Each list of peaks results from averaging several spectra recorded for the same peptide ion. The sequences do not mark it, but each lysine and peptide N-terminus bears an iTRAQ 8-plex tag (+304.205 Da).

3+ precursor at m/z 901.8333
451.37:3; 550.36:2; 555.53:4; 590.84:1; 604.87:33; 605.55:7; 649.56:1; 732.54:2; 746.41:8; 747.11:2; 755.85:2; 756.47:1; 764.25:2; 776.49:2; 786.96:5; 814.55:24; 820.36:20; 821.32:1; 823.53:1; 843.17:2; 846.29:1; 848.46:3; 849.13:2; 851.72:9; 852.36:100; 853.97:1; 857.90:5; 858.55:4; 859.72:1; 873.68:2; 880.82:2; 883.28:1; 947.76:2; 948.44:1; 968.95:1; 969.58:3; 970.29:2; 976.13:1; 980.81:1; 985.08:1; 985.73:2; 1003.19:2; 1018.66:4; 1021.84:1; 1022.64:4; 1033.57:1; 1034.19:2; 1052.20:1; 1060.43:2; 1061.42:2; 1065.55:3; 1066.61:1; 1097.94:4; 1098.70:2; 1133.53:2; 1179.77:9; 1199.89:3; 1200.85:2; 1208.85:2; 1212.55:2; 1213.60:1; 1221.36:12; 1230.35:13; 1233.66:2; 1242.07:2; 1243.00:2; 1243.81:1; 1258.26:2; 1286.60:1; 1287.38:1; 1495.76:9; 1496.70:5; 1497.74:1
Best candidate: KVSGEVPWFGIEQEYTLL, 99%
Modified residues: only the fixed ones
Calculated monoisotopic mass: 2702.4781 Da
Protein: Glutamine synthetase, chloroplastic/mitochondrial (GLN2, Q43127)
Location: 176-193
Taxon: Arabidopsis thaliana
Ion assignments:
y9+ 1065.55
y10+ +F 1212.55
y12+ +PW 1495.76
b5++ 555.53
b6+ +V 1208.85
b6++ 604.87
b8++ +PW 746.41
b9++ +F 820.36
b10++ +G 848.46
b12++ +IE 969.58
b15++ +QEY 1179.77
b16++ +T 1230.35
b16-H2O++ 1221.36
y9+ M+1 1066.61
y10+ M+1 1213.60
y12+ M+1 1496.70

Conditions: The material is from Arabidopsis thaliana. Peptide fragmentation: CID. Fragment masses are of low resolution, good to about 0.5 m/z.